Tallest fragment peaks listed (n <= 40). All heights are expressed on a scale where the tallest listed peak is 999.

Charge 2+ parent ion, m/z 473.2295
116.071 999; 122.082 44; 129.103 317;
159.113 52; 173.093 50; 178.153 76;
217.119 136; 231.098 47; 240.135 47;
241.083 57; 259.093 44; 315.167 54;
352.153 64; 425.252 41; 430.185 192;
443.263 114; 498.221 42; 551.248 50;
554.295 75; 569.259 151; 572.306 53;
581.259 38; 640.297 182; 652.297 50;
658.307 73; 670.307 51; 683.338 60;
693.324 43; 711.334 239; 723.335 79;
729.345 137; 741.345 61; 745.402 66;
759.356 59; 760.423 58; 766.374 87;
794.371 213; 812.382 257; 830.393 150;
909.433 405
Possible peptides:
- EEEKAAATP [fairly confident]
Modifications: none
Mass error: -0.7 ppm
Share of listed intensity explained: 52%
Measured neutral mass: 944.444 Da
Stretches of unproven order: E3-A6
Annotation: y1 at 116.071; int AT at 173.093; y2 at 217.119; a2 at 231.098; b2-H2O at 241.083; b2 at 259.093; int AAAT at 315.167; b4-H2O at 498.221; b5-H2O at 569.259; b6-H2O at 640.297; b6 at 658.307; b7-H2O at 711.334; b7 at 729.345; b8-H2O at 812.382; b8 at 830.393

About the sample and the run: The specimen is from Homo sapiens. Experimental condition: strain: HCT116; material: colon cancer cells. No protease was added before measurement. For these measurements the instrument was Orbitrap Fusion Lumos.